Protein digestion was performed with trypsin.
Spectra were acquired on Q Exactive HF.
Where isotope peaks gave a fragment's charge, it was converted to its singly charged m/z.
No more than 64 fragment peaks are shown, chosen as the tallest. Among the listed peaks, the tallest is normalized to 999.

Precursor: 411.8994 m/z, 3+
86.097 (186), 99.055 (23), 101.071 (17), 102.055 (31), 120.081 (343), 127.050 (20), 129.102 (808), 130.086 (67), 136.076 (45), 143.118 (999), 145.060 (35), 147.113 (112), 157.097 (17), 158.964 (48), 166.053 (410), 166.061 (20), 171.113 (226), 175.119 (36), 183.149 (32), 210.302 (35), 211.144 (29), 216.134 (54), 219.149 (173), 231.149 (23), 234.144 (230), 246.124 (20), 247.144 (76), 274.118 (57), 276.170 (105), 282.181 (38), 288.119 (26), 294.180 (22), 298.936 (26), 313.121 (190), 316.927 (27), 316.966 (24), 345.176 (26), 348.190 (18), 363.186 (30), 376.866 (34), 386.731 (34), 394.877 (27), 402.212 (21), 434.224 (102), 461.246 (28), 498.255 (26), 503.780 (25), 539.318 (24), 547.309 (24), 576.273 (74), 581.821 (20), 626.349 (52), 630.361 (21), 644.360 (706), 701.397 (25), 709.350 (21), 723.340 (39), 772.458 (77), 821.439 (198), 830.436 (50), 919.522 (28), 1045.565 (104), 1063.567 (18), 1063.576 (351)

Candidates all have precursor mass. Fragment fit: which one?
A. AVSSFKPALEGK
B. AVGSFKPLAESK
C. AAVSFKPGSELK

B - AVGSFKPLAESK.

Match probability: 99%
Marked peaks: a2+ (143.118) | y1-H2O+ (129.102) | y6+ (644.360) | y10+ (1063.576) | immonium F (120.081) | y2+ (234.144) | b2+ (171.113) | immonium L/I (86.097) | y1+ (147.113) | int(FK) (276.170) | y10-H2O+ (1045.565) | y4+ (434.224) | y7+ (772.458) | y1-NH3+ (130.086) | y2-H2O+ (216.134) | y6-H2O+ (626.349) | int(PLA) (282.181) | int(GS) (145.060) | y7++ (386.731) | int(PL-CO) (183.149) | immonium E (102.055) | y3+ (363.186) | int(PL) (211.144) | y8+ (919.522) | y3-H2O+ (345.176) | int(AES) (288.119) | int(PLAES) (498.255) | y9++ (503.780) | y5+ (547.309) | int(GS-H2O) (127.050) | y11++ (581.821) | int(VG) (157.097)